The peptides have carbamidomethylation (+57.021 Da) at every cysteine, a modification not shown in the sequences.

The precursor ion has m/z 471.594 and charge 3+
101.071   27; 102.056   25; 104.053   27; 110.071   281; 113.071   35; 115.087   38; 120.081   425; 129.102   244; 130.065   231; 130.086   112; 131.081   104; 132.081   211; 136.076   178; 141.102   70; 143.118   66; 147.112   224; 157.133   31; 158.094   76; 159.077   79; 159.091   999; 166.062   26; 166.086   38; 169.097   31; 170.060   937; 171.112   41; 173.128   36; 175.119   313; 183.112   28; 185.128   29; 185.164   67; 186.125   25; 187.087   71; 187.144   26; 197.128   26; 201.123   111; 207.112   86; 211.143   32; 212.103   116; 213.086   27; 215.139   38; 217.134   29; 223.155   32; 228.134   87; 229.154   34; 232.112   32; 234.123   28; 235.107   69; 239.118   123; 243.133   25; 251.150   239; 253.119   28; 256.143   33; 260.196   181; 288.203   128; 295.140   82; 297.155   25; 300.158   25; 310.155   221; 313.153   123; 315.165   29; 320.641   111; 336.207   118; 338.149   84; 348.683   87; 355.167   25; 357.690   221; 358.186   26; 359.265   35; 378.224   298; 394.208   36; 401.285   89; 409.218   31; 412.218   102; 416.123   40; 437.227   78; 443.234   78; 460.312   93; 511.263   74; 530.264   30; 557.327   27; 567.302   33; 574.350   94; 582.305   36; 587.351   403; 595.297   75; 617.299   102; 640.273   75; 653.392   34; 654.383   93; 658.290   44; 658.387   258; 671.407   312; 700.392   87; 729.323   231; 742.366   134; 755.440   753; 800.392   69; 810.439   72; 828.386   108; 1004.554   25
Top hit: GTLHWFPNTVIK (99%)
Elemental formula: C68H101N17O16
Theoretical neutral mass: 1411.7612 Da
Matched intensity: 34%
Precursor neutral mass: 1411.760 Da
Order not shown by the fragments: G1-T2, L3-H4
Ions assigned:
mz,ion
110.071,imm. H
120.081,imm. F
129.102,y(1)-H2O
130.086,y(1)-NH3
131.081,a(2)
147.112,y(1)
159.077,b(2)
159.091,imm. W
260.196,y(2)
297.155,NTV-H2O internal
315.165,NTV internal
336.207,y(6) 2+
359.265,y(3)
409.218,b(4)
412.218,PNTV internal
437.227,LHW internal
460.312,y(4)
557.327,y(5)-NH3
567.302,a(5)
574.350,y(5)
595.297,b(5)
653.392,y(6)-H2O
654.383,y(6)-NH3
671.407,y(6)
742.366,b(6)
1004.554,y(8)

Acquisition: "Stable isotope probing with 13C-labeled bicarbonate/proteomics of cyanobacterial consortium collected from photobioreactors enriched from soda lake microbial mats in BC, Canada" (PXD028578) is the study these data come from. Derived from Phormidium sp. OSCR. Experimental condition: material: cell pellet; treatment: 13C-bicarbonate (2% 13C); setting: stirred photobioreactor, 16:8 h light:dark. Enzymatic digestion was performed using trypsin. Which instrument and fragmentation? Q Exactive and HCD.